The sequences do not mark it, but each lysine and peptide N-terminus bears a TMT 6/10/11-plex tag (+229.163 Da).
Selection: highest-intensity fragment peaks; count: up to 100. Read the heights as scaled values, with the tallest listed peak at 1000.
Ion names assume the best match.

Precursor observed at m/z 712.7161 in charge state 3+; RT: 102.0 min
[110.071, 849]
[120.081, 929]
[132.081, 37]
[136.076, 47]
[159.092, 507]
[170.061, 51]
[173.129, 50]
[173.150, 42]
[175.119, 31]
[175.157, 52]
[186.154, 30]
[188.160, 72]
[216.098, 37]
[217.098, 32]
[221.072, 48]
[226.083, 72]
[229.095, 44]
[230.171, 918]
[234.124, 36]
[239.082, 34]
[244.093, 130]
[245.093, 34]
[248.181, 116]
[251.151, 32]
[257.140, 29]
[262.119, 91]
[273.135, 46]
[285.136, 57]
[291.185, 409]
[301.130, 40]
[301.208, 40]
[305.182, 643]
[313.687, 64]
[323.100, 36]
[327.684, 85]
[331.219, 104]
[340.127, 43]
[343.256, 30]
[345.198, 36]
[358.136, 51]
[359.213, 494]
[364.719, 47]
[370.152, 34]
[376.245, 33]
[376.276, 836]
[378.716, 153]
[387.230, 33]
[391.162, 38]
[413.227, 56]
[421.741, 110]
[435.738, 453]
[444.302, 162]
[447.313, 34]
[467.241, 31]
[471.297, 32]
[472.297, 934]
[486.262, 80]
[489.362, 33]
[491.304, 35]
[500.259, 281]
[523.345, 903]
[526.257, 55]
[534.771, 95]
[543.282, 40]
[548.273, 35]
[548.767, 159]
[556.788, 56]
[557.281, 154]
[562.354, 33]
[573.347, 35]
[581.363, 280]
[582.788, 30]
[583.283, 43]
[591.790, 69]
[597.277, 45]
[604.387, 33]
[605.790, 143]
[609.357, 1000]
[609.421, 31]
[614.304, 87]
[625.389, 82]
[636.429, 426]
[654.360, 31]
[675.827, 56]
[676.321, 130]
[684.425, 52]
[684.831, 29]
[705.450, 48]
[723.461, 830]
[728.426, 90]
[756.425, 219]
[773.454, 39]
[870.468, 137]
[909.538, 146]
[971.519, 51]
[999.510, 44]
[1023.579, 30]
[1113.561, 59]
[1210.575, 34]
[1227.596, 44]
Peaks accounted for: y1 +K 376.276, y2 +F 523.345, y3 +L 636.429, y4 +S 723.461, y5 +W 909.538, y6 +N 1023.579, b1 +E 359.213, b2 +L 472.297, b3 +H 609.357, b3 2+ 305.182, b4 +F 756.425, b4 2+ 378.716, b5 +N 870.468, b5 2+ 435.738, b6 +E 999.510, b6 2+ 500.259, b7 +N 1113.561, b7 2+ 557.281, b8 +N 1227.596, b8 2+ 614.304, y4-H2O 705.450, b7-H2O 2+ 548.273, b7-NH3 2+ 548.767, b8-NH3 1210.575, b8-NH3 2+ 605.790, a1 331.219, a2 444.302, a3 581.363, a4 728.426, a6 971.519, int. NE-CO 216.098, int. NE-H2O 226.083, int. NN 229.095, int. FN-CO 234.124, int. NE 244.093, int. LH 251.151, int. HF-CO 257.140, int. FN 262.119, int. NW-CO 273.135, int. HF 285.136, int. NW 301.130, int. NEN-H2O 340.127, int. NEN 358.136, int. FNE 391.162, immonium H 110.071, immonium F 120.081, immonium W 159.092, intact tag 230.171
Peptide call: ELHFNENNWSLFK (very high)
Modifications: only the fixed ones | Precursor error: +2.8 ppm | Explained intensity: 82% | From protein: Inactive tyrosine-protein kinase PRAG1 (PRAG1, Q86YV5) | Taxon: Homo sapiens

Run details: Organism: Homo sapiens. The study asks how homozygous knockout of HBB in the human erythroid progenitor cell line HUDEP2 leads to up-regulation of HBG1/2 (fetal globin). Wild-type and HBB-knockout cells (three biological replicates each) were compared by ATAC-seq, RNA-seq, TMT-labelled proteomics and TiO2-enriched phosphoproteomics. Experimental condition: strain: HUDEP2; material: cells; mixed conditions: wild type and HBB knockout. The digestion used trypsin. Run on LTQ Orbitrap, fragmented with HCD.